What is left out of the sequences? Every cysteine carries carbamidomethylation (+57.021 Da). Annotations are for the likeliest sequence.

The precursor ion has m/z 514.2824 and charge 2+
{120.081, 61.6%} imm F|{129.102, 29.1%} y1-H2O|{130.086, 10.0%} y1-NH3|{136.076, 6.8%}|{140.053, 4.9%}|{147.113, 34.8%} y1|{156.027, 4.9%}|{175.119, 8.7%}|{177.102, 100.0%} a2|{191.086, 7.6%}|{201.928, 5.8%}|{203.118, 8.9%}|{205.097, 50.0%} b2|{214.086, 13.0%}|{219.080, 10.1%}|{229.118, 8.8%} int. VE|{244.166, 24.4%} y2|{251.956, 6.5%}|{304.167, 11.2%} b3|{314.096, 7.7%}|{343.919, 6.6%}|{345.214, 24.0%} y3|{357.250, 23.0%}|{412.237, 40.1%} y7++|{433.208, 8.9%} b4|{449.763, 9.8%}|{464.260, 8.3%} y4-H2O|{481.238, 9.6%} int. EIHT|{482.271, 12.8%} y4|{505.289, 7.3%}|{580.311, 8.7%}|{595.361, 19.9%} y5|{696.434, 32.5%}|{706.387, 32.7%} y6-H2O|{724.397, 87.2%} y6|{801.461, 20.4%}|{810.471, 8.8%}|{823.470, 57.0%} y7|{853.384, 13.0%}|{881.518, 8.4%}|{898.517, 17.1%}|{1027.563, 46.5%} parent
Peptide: GFVEIHTPK 99%
Formula: C48H74N12O13
Precursor neutral mass: 1026.550 Da

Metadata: Species listed for the study: Spodoptera frugiperda and Trichoplusia ni. Experimental condition: strain: High Five; material: cells; extract: tryptic peptides, high pH reversed-phase prefractionated; method: MaxQuant Andromeda peak list, HCD FTMS. The proteins underwent trypsin digestion. Peaks come from MaxQuant's processed lists, in which most multiply charged fragments are given as 1+.